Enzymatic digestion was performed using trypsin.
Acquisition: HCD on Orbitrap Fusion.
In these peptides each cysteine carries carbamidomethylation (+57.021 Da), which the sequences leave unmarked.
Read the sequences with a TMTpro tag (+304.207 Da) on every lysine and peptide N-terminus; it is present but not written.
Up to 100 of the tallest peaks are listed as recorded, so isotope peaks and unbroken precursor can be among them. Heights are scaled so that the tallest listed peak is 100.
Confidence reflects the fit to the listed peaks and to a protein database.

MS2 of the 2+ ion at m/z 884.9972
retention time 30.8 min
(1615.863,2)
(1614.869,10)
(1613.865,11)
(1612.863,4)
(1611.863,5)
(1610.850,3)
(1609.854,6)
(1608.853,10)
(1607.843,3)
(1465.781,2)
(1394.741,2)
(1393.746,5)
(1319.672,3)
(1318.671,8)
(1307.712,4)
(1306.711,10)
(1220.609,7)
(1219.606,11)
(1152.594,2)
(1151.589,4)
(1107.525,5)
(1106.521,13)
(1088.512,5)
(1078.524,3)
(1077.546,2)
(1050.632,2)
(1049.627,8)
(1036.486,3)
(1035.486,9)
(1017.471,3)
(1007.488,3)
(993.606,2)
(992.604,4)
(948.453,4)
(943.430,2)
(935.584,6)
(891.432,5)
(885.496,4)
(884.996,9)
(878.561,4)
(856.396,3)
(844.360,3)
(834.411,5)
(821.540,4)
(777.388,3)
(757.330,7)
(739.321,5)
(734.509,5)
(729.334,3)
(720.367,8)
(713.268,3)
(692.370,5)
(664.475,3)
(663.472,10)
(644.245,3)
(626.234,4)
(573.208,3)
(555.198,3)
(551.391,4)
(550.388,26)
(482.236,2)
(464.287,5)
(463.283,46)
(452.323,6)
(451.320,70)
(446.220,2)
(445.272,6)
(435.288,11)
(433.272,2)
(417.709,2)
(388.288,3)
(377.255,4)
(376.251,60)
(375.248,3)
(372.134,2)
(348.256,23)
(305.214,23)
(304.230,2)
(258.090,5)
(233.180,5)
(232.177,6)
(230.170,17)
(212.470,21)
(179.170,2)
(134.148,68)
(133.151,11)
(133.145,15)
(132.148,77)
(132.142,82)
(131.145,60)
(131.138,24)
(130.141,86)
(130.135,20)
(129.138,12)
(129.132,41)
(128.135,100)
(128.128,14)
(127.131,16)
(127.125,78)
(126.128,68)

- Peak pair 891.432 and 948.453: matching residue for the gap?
  Measured gap 57.021 versus residue mass 57.021: a match to glycine (G).

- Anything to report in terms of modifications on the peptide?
  No.

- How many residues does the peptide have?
  Residue count: 13.

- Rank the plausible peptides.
  ASPCGGGGSALVK (99%)

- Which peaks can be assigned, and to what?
  reporter (126.13) | reporter (127.13) | reporter (127.13) | reporter (128.13) | reporter (128.14) | reporter (129.13) | reporter (129.14) | reporter (130.14) | reporter (130.14) | reporter (131.14) | reporter (131.15) | reporter (132.14) | reporter (132.15) | reporter (133.15) | reporter (133.15) | reporter (134.15) | PC internal (258.09) | intact tag (305.21) | a1 (348.26) | PCGG internal (372.13) | b1 (376.25) | b1 M+1 (377.26) | a2 (435.29) | b2-H2O (445.27) | y1 (451.32) | y1 M+1 (452.32) | b2 (463.28) | b2 M+1 (464.29) | y2 (550.39) | y2 M+1 (551.39) | y3 (663.47) | y3 M+1 (664.48) | a4 (692.37) | b4 (720.37) | y4 (734.51) | b5 (777.39) | y5 (821.54) | b6 (834.41) | y6 (878.56) | parent++ (885.00) | parent++ M+1 (885.50) | b7 (891.43) | y7 (935.58) | b8 (948.45) | y8 (992.60) | y8 M+1 (993.61) | a9 (1007.49) | b9-H2O (1017.47) | b9 (1035.49) | b9 M+1 (1036.49) | y9 (1049.63) | y9 M+1 (1050.63) | a10 (1078.52) | b10-H2O (1088.51) | b10 (1106.52) | b10 M+1 (1107.53) | b11 (1219.61) | b11 M+1 (1220.61) | y11 (1306.71) | y11 M+1 (1307.71) | b12 (1318.67) | b12 M+1 (1319.67) | y12 (1393.75) | y12 M+1 (1394.74)

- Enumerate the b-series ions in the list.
  b1, b2, b4, b5, b6, b7, b8, b9, b10, b11 and b12.

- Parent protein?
  Calcium/calmodulin-dependent protein kinase kinase 2 (Camkk2, O88831), residues 544 to 556.